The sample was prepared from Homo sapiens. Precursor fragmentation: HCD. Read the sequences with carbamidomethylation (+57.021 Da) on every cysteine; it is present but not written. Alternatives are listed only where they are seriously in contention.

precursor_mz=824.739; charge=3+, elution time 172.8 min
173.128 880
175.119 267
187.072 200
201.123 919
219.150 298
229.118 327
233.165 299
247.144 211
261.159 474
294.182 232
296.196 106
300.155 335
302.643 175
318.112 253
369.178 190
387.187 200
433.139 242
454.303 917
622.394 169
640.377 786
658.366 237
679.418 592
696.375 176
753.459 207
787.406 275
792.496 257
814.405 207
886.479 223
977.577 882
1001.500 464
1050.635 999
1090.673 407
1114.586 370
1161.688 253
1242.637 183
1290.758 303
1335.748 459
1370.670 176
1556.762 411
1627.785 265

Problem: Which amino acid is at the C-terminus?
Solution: K, that is, lysine.

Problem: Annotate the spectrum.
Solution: 173.128 a2; 201.123 b2; 261.159 y4^2; 294.182 y2; 296.196 b3-H2O; 300.155 int. IDA; 318.112 int. DAM; 387.187 int. SIDA; 433.139 int. DAMD; 658.366 y5; 787.406 y6; 814.405 y14^2; 886.479 y7; 1001.500 y8; 1114.586 y9; 1242.637 y10; 1556.762 y13; 1627.785 y14

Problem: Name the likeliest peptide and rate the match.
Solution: LSIDAMDVAGEQQLDVEHNLFK
Probability: 99%

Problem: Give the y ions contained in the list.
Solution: y2, y4, y5, y6, y7, y8, y9, y10, y13 and y14.

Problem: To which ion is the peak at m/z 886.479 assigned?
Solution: The ion at m/z 886.479 is y7, corresponding to the last 7 residues (VEHNLFK), charge 1+.

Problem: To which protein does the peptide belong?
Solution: Endoplasmic reticulum-Golgi intermediate compartment protein 3 (ERGIC3, Q9Y282), residues 84 to 105.